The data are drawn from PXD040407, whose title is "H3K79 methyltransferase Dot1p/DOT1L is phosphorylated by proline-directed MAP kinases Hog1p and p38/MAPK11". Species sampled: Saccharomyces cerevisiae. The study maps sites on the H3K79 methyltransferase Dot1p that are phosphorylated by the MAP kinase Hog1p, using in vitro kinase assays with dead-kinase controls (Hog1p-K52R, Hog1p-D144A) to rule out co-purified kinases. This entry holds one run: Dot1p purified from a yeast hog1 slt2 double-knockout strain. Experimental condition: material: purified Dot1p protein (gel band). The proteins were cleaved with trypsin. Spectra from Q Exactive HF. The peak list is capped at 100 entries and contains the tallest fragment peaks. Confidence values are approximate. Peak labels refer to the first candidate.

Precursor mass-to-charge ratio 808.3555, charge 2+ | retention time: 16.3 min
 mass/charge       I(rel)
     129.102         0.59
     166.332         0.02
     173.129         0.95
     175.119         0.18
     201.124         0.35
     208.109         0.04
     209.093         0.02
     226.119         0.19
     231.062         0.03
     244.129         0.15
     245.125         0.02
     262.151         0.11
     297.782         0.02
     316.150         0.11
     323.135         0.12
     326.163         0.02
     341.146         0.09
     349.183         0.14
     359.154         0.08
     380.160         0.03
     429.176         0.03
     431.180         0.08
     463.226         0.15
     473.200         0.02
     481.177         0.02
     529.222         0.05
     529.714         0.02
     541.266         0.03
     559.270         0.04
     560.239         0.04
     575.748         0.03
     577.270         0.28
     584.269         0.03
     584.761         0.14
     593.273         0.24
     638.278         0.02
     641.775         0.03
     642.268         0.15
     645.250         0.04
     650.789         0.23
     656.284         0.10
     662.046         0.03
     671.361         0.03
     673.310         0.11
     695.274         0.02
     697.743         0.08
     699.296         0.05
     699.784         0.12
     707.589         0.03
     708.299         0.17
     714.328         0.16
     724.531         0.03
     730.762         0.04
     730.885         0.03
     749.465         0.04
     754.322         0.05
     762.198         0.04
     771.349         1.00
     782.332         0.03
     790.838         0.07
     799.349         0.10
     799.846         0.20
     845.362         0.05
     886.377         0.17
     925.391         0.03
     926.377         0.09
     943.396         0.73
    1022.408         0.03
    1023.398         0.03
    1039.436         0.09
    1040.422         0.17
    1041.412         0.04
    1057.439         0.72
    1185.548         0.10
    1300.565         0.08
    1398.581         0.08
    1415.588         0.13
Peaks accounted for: 771.349 y(7), 173.129 a(2), 943.396 y(9), 1057.439 y(10), 201.124 b(2), 577.270 y(5), 593.273 y(11)(2+), 650.789 y(12)(2+), 799.846 parent-17(2+), 175.119 y(1), 1040.422 y(10)-17, 886.377 y(8), 708.299 y(13)(2+), 714.328 y(6), 244.129 internal DK, 463.226 y(4), 642.268 y(12)-17(2+), 349.183 y(3), 584.761 y(11)-17(2+), 1415.588 y(13), 699.784 y(13)-17(2+), 262.151 y(2), 673.310 b(6), 316.150 b(3), 656.284 b(6)-17, 799.349 parent-18(2+), 1039.436 b(10), 926.377 y(9)-17, 431.180 b(4), 1300.565 y(12), 359.154 internal DDK, 529.222 y(10)(2+), 845.362 b(8), 699.296 y(13)-18(2+), 754.322 y(7)-17, 559.270 b(5), 560.239 y(5)-17, 584.269 y(11)-18(2+), 541.266 b(5)-18, 925.391 y(9)-18, 641.775 y(12)-18(2+), 1022.408 b(10)-17, 231.062 internal DD, 473.200 internal DDKN, 245.125 y(2)-17
ID: SIDDKNGDGHNNSSR (99%)
Mods: none
Chemical formula: C61H98N24O28
Error: -1.1 ppm
Matched intensity: 80%
Bonds covered: 13 of 14
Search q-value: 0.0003
Precursor neutral mass: 1614.696 Da
Order not shown by the fragments: S1-I2